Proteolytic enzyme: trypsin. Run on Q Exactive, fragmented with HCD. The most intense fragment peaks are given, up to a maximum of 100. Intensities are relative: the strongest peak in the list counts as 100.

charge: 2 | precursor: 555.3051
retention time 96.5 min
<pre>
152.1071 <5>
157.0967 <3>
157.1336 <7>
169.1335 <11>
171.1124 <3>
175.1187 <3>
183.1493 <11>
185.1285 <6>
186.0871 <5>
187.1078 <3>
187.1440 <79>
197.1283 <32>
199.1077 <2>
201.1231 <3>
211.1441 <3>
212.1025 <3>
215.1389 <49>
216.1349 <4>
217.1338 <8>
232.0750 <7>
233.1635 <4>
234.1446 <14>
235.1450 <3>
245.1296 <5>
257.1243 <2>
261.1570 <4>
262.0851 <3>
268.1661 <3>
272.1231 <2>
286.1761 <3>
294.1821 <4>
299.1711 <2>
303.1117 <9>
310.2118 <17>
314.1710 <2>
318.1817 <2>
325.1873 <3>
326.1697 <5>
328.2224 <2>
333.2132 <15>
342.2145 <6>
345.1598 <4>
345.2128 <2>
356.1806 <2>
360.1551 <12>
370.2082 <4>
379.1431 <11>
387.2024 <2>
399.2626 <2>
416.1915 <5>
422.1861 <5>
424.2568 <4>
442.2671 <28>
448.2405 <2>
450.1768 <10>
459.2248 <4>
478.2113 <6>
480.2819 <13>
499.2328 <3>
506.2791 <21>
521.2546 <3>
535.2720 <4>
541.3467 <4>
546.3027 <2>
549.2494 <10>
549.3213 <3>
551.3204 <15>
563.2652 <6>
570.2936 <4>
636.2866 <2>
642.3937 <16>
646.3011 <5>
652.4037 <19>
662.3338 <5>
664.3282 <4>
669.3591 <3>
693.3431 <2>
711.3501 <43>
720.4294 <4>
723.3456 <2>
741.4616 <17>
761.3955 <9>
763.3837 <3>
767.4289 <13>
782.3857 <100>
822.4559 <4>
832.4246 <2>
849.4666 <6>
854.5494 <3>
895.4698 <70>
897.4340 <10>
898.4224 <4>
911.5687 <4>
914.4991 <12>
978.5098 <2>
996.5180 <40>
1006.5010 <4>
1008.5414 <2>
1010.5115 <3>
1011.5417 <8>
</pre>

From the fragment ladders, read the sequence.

The precursor sits at m/z 555.3051 with charge 2+, so the neutral mass is 1108.596 Da.

y-ion ladder, read starting at the C-terminus, from H2O plus a proton (19.018):
y2 234.1446: +215.1268 = a gap, perhaps K + S
y3 333.2132: +99.0686 = V
y4 480.2819: +147.0687 = F
y5 551.3204: +71.0385 = A
y6 711.3501: +160.0297 = C(+57.02)
y7 782.3857: +71.0356 = A
y8 895.4698: +113.0841 = L/I
y9 996.5180: +101.0482 = T
Delta (MH+ - last y): 113.08 = L/I

The b series is read from the N-terminus and starts from a proton (1.007):
b2 215.1389: +214.1316 = a gap, perhaps L/I + T
b3 328.2224: +113.0835 = L/I
b4 399.2626: +71.0402 = A

Partial sequence: LTLAC(cam)AFV<gap 215.1268>. Mass does not tell L from I, so L stands for either.

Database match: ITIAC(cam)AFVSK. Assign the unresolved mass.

The gap of 215.1268 is SK, calculated 215.127.
Peptide mass: 1108.595 Da (calculated).

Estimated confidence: near certain
Assigned peaks: 234.14 y2, 333.21 y3, 480.28 y4, 551.32 y5, 711.35 y6, 356.18 y6 2+, 782.39 y7, 895.47 y8, 448.24 y8 2+, 996.52 y9, 215.14 b2, 328.22 b3, 399.26 b4, 216.13 y2-H2O, 693.34 y6-H2O, 978.51 y9-H2O, 197.13 b2-H2O, 310.21 b3-H2O, 187.14 a2, 546.30 parent-H2O 2+, 157.13 internal IA-CO, 185.13 internal IA, 187.11 internal VS, 232.08 internal AC(cam), 268.17 internal TIA-H2O, 286.18 internal TIA, 303.11 internal AC(cam)A, 318.18 internal AFV, 345.16 internal IAC(cam), 379.14 internal C(cam)AF, 450.18 internal AC(cam)AF, 478.21 internal C(cam)AFV